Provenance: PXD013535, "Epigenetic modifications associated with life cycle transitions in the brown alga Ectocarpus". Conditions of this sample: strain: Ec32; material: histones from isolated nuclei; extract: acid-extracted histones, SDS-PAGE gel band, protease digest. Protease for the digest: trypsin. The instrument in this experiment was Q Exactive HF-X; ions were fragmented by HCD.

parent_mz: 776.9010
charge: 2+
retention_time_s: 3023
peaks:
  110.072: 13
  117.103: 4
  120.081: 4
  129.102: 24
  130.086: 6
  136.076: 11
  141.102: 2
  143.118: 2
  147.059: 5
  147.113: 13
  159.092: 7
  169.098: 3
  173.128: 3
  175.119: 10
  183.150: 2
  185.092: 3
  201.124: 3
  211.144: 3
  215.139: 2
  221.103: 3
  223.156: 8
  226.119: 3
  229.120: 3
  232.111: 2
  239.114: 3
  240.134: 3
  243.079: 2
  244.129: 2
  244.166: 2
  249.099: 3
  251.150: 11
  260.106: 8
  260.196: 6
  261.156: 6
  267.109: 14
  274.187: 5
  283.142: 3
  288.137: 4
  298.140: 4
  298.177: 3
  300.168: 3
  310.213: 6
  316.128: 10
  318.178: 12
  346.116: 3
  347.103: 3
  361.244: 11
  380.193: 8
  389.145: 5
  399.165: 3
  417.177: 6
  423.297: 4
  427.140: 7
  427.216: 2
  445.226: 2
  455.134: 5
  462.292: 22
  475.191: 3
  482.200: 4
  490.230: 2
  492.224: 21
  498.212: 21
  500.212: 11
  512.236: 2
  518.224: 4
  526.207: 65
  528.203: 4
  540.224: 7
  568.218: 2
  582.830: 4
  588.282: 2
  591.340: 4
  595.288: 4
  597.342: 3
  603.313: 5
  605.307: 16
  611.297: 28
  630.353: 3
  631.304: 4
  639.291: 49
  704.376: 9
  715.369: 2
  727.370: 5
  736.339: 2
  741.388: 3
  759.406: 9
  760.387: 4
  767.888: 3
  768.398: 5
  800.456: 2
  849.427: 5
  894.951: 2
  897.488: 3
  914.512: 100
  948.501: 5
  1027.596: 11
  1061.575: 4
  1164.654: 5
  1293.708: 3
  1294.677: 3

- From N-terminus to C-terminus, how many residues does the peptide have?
  13 residues long.

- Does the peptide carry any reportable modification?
  Modified: yes (carbamidomethylation on C2 and propionamide on C10).

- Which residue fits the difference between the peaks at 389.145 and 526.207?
  The two peaks differ by 137.062; this matches histidine (H), residue mass 137.059.

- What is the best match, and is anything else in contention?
  VC[Carbamidomethyl]EHIPIVLC[Propionamide]GNK - 0.90

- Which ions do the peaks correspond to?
  110.072 immonium H, 129.102 y1-H2O, 130.086 y1-NH3, 147.113 y1, 183.150 int. IP-CO, 211.144 int. IP, 223.156 int. HI-CO, 232.111 a2, 239.114 int. EH-CO, 244.129 y2-NH3, 249.099 int. EH-H2O, 251.150 int. HI, 260.106 b2, 261.156 y2, 267.109 int. EH, 288.137 int. LC[Propionamide], 300.168 y3-H2O, 310.213 int. PIV, 318.178 y3, 346.116 int. C[Propionamide]GN, 380.193 int. EHI, 389.145 b3, 423.297 int. IPIV, 427.140 int. C[Carbamidomethyl]EH, 492.224 y4, 498.212 a4, 526.207 b4, 540.224 int. C[Carbamidomethyl]EHI, 582.830 y10++, 588.282 y5-NH3, 597.342 int. PIVLC[Propionamide], 605.307 y5, 611.297 a5, 639.291 b5, 704.376 y6, 727.370 y12++, 736.339 b6, 849.427 b7, 897.488 y8-NH3, 914.512 y8, 948.501 b8, 1027.596 y9, 1061.575 b9, 1164.654 y10, 1293.708 y11

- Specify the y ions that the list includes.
  y1, y2, y3, y4, y5, y6, y8, y9, y10, y11 and y12.

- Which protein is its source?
  GTP-binding nuclear protein (RAN, D7G7A6), residues 108 to 120.

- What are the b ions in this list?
  b2, b3, b4, b5, b6, b7, b8 and b9.